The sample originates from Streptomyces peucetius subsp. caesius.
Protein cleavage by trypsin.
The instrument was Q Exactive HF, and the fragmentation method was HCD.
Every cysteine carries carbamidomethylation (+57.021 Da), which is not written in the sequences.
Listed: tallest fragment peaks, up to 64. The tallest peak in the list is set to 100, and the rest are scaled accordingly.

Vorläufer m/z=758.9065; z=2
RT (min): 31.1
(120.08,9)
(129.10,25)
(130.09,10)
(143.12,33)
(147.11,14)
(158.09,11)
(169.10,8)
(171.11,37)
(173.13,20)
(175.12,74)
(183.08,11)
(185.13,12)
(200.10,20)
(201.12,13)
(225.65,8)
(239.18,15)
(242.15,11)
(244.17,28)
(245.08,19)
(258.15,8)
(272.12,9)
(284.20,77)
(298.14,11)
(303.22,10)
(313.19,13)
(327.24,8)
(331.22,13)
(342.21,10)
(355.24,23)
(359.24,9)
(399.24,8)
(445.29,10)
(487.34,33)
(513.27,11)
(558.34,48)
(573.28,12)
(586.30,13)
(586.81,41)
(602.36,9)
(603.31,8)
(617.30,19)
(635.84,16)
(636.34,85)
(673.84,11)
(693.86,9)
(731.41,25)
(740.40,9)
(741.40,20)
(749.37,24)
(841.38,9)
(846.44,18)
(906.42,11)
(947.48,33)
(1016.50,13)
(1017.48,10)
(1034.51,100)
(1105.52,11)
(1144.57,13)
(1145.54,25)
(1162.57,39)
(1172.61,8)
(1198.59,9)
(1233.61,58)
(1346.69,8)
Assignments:
129.10  y(1)-H2O
130.09  y(1)-NH3
143.12  a(2)
147.11  y(1)
171.11  b(2)
185.13  internal IA
200.10  internal AQ
245.08  internal DE
284.20  b(3)
303.22  y(2)
313.19  internal IAQ
327.24  a(4)
355.24  b(4)
487.34  y(4)
573.28  y(10)-NH3++
602.36  y(5)
617.30  y(11)++
673.84  y(12)++
731.41  y(6)
846.44  y(7)
947.48  y(8)
1016.50  y(9)-H2O
1017.48  y(9)-NH3
1034.51  y(9)
1145.54  y(10)-NH3
1162.57  y(10)
1233.61  y(11)
1346.69  y(12)
Candidate: GLIAQSTDEDALRK
Conf.: 99%
Precursor mass error: +6.0 ppm | Matched intensity: 53% | Taxon: Streptomyces peucetius | Precursor neutral mass: 1515.798 Da | Order not fixed by the main ion series: G1-L2, A11-L12